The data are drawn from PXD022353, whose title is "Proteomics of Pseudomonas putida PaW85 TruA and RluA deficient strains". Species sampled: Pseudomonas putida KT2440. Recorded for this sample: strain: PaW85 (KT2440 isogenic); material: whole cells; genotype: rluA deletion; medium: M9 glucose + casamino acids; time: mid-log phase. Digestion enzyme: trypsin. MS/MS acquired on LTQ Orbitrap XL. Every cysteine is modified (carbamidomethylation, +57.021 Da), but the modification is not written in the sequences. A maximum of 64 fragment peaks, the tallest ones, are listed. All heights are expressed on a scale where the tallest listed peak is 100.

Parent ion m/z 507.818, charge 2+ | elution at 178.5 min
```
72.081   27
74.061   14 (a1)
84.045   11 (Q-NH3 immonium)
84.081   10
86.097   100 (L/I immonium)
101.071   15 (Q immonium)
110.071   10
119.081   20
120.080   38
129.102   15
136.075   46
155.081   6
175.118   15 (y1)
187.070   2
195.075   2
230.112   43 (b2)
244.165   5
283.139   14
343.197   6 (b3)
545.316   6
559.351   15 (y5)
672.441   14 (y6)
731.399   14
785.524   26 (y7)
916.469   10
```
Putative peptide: TQLLALLSR
How sure: very strong
Close rivals: none
Chemical formula: C45H83N13O13
Bonds covered: 4 of 8
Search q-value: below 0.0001
Source protein: DNA primase (dnaG, P0A118)
Location: 640-648
Protein's organism: Pseudomonas putida
Order not shown by the fragments: T1-Q2, A5-S8